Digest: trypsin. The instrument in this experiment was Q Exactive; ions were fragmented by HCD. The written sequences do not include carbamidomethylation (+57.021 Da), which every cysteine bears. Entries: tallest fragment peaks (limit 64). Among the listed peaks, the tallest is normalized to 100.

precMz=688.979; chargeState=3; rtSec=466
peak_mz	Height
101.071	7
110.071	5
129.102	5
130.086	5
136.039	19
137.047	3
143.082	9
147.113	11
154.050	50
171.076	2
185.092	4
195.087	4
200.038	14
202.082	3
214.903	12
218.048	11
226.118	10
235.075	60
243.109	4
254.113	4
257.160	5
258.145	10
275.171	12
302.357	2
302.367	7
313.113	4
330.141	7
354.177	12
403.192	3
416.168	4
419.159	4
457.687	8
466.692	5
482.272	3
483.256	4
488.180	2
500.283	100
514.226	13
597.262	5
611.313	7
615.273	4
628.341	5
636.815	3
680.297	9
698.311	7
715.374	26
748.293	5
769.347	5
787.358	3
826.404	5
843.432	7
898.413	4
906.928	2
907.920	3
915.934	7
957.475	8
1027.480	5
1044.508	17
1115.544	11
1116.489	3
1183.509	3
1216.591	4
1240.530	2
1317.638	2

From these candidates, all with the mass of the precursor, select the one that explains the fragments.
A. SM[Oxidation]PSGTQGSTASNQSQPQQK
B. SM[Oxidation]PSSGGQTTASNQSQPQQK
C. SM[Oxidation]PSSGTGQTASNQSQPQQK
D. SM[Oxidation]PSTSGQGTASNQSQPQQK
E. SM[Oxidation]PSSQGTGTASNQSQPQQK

Option: B; peptide: SM[Oxidation]PSSGGQTTASNQSQPQQK. Totals of matched b and y ions: 13 for A, 15 for B, 13 for C, 13 for D and 13 for E.

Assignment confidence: confident, 99%
Annotated peaks: 101.07 Q immonium, 129.10 y1-18, 130.09 y1-17, 147.11 y1, 171.08 b2-64, 185.09 int(PS), 202.08 int(SN), 226.12 int(QP), 235.08 b2, 243.11 int(NQ), 257.16 y2-18, 258.15 y2-17, 275.17 y2, 330.14 int(SNQ), 354.18 int(QPQ), 419.16 b4, 482.27 y4-18, 483.26 y4-17, 488.18 b5-18, 500.28 y4, 514.23 int(PSSGGQ), 611.31 y5-17, 628.34 y5, 715.37 y6, 748.29 b8, 826.40 y7-17, 843.43 y7, 906.93 y18-18^2+, 915.93 y18^2+, 957.48 y8, 1027.48 y9-17, 1044.51 y9, 1115.54 y10, 1216.59 y11, 1317.64 y12